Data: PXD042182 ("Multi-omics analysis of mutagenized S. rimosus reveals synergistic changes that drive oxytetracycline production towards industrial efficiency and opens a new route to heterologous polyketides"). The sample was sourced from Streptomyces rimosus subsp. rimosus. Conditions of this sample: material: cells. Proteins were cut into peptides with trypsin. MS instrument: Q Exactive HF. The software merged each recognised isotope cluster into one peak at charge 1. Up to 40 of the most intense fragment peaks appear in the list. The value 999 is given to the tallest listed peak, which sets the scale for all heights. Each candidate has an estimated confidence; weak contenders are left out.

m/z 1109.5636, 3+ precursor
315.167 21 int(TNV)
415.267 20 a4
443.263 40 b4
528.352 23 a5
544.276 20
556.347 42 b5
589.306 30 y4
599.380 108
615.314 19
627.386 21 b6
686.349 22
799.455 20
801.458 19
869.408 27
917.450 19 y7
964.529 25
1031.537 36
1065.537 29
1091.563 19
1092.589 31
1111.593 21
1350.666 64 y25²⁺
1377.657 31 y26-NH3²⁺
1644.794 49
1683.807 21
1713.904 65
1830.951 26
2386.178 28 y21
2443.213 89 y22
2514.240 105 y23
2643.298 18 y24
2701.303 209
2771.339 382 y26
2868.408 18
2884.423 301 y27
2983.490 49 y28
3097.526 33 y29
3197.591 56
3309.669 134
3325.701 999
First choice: KTNVIAGEAGGITQHIGAYQVATEVNDEERR [high, 90%]
Modifications: none
Calculated mass: 3325.6651 Da
Share of listed intensity explained: 40%
Backbone bonds with an ion: 11 of 30
Protein match: Translation initiation factor IF-2 (infB, A0ABY3YYQ4)
Protein positions: 534-564
Organism: Streptomyces rimosus
Neutral mass: 3325.669 Da